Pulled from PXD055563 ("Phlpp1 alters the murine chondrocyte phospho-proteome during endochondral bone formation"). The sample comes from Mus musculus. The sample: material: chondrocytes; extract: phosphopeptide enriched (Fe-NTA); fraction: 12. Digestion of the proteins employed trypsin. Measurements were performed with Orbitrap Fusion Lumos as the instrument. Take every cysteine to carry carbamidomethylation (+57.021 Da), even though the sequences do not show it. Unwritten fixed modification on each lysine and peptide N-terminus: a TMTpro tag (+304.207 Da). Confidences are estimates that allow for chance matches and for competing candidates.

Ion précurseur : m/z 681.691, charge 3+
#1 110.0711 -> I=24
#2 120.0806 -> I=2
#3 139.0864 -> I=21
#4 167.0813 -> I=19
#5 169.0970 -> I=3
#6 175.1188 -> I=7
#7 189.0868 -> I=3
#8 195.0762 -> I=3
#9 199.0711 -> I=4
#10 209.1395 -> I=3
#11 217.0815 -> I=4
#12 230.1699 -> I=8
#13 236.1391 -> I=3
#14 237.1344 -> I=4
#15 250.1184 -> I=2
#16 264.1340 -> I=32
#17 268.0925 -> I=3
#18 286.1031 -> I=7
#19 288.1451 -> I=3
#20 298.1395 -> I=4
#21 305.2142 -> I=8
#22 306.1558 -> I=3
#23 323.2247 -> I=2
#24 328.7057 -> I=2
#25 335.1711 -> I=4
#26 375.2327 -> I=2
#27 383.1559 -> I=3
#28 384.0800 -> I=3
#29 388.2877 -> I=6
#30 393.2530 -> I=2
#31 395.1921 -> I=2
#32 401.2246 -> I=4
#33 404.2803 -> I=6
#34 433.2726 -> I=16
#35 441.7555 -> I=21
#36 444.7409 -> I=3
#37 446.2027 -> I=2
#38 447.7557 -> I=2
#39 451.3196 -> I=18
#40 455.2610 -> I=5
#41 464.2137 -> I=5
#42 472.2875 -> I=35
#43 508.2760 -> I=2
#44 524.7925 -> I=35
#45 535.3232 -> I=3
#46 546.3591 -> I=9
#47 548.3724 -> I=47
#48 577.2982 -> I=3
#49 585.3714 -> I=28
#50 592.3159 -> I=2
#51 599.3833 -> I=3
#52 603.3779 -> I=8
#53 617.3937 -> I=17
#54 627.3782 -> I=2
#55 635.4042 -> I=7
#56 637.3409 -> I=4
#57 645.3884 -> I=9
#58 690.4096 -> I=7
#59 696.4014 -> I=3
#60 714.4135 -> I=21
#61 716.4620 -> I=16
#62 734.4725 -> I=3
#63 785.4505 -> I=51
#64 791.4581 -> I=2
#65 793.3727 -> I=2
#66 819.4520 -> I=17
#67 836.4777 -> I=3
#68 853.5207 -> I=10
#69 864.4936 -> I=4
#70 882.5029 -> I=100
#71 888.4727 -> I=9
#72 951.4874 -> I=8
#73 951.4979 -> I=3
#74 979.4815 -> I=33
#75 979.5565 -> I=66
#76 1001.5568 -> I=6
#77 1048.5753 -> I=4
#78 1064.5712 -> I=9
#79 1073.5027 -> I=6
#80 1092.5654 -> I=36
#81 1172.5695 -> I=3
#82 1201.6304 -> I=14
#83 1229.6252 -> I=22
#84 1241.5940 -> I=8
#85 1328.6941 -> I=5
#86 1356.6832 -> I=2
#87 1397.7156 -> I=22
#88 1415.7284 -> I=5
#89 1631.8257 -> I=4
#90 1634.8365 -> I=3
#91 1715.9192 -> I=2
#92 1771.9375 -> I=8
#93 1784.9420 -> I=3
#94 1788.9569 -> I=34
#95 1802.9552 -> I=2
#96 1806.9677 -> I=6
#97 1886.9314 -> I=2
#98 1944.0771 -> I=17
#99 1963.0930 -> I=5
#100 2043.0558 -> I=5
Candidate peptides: {"QLGSECLHVS[Phospho]PK": "99%"}
Mods: phosphorylation on S10; Chemical formula: C73[13C]14H146N19[15N]4O28PS; Theoretical neutral mass: 2042.0517 Da; Backbone bonds with an ion: 11 of 11; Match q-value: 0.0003; Protein: Acyl-coenzyme A thioesterase 1 (Acot1, O55137); Taxon: Mus musculus; Precursor neutral mass: 2042.051 Da; Residues the ladder does not order: none
Interpreted peaks:
mz,ion
451.32,y1
548.37,y2
951.50,y5
433.27,b1
546.36,b2
603.38,b3
690.41,b4
819.45,b5
979.48,b6
1092.57,b7
1229.63,b8
1328.69,b9
617.39,y3-H3PO4
716.46,y4-H3PO4
853.52,y5-H3PO4
585.37,b3-H2O
1397.72,b10-H3PO4
791.46,a5
951.49,a6
1064.57,a7
1201.63,a8
2043.06,precursor
110.07,H immonium
305.21,whole tag